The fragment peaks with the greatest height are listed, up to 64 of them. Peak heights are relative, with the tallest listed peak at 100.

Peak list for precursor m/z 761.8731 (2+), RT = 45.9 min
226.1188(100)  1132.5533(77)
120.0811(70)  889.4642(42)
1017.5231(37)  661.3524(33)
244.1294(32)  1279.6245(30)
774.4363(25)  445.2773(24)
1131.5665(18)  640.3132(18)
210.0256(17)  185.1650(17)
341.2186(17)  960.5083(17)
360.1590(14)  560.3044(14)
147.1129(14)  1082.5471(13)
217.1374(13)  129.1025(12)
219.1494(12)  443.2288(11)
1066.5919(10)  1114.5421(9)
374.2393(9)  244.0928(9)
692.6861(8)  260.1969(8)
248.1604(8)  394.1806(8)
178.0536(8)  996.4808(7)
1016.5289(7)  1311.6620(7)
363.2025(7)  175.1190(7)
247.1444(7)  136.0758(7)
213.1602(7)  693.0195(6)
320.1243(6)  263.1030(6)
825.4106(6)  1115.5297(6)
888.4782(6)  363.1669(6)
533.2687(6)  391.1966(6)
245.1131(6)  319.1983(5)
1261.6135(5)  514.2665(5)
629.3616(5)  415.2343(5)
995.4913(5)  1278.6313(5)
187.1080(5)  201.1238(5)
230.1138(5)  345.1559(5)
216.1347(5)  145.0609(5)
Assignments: 120.0811 immonium F | 129.1025 y1-H2O | 145.0609 b2 | 147.1129 y1 | 187.1080 int(SV) | 216.1347 a3 | 219.1494 int(VF-CO) | 226.1188 b3-H2O | 244.0928 int(N[Deamidated]GA) | 244.1294 b3 | 247.1444 int(VF) | 260.1969 y2 | 263.1030 int(FN[Deamidated]) | 320.1243 int(FN[Deamidated]G) | 363.2025 a4 | 374.2393 y3 | 391.1966 b4 | 445.2773 y4 | 560.3044 y5 | 640.3132 y12^2 | 661.3524 y6 | 774.4363 y7 | 889.4642 y8 | 960.5083 y9 | 1017.5231 y10 | 1114.5421 y11-H2O | 1115.5297 y11-NH3 | 1132.5533 y11 | 1261.6135 y12-H2O | 1279.6245 y12
Best match: GSVFN[Deamidated]GAN[Deamidated]LTDANLK
Confidence: near certain
Modifications: deamidation on N5 and deamidation on N8
Explained intensity: 70%
Bond coverage: 13 of 14
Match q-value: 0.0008
Source protein: Sll0577 protein (sll0577, P74725)
Residues whose order the peaks leave open: G1-S2

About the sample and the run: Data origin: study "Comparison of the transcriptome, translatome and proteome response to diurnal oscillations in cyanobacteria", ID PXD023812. The origin of the sample is Synechocystis sp. PCC 6803 substr. GT-I. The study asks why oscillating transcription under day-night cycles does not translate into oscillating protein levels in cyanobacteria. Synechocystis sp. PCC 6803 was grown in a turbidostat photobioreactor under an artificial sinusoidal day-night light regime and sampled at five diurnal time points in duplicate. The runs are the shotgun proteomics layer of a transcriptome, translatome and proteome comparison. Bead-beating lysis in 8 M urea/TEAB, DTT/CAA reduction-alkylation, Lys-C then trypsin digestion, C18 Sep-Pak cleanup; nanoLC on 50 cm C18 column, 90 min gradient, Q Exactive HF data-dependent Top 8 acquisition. Sample conditions: strain: PCC 6803 substrain GT-I; material: cells; medium: BG-11; setting: turbidostat photobioreactor, artificial day-night light regime, 7% CO2. Peptides were produced with trypsin as the protease. The fragmentation method was HCD, and the measurements were made on Q Exactive HF.